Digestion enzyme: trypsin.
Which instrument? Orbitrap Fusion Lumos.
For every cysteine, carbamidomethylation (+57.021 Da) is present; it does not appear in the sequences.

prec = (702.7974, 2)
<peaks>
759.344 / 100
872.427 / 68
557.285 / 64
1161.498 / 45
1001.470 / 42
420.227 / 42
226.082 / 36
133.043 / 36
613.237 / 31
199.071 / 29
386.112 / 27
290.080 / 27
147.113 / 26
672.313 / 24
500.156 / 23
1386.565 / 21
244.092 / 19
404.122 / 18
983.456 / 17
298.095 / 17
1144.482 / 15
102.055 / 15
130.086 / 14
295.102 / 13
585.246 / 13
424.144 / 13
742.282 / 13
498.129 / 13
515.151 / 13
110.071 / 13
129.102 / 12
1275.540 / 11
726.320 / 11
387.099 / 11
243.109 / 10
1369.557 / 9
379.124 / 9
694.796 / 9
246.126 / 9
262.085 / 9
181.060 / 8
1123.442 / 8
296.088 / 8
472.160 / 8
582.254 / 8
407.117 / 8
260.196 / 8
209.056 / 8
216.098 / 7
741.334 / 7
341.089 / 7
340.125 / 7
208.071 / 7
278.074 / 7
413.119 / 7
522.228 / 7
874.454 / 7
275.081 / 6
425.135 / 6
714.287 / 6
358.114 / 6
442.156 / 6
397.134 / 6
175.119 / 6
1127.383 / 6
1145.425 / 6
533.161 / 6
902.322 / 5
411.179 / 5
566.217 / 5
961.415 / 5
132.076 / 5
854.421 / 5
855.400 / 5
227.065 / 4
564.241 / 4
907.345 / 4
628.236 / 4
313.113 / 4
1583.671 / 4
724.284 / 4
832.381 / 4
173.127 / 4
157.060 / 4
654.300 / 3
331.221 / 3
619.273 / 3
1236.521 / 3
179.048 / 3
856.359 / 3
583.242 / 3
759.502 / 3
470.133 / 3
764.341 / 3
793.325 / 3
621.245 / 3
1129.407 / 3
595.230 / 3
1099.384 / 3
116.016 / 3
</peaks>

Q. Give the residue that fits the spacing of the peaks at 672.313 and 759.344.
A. It works out to 87.031, which fits serine (S) (residue mass 87.032).

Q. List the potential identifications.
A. {"ENCELSDHCIK": "99%"}

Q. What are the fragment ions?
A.
- 759.344: y_6
- 872.427: y_7
- 557.285: y_4
- 1161.498: y_9
- 1001.470: y_8
- 420.227: y_3
- 226.082: b_2-H2O
- 133.043: immonium C(cam)
- 386.112: b_3-H2O
- 290.080: internal CE
- 147.113: y_1
- 672.313: y_5
- 500.156: internal SDHC
- 244.092: b_2
- 404.122: b_3
- 983.456: y_8-H2O
- 298.095: internal HC
- 1144.482: y_9-NH3
- 102.055: a_1
- 130.086: y_1-NH3
- 515.151: b_4-H2O
- 110.071: immonium H
- 129.102: y_1-H2O
- 1275.540: y_10
- 387.099: b_3-NH3
- 262.085: internal CE-CO
- 260.196: y_2
- 216.098: a_2
- 741.334: y_6-H2O
- 340.125: internal SDH
- 275.081: internal NC
- 1127.383: b_9-H2O
- 533.161: b_4
- 411.179: internal HCI
- 854.421: y_7-H2O
- 855.400: y_7-NH3
- 227.065: b_2-NH3
- 628.236: b_5-H2O
- 654.300: y_5-H2O

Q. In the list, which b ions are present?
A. b2, b3 and b4.

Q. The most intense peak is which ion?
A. Assignment for m/z 759.344: y_6, i.e. the last 6 residues (SDHCIK), charge 1+.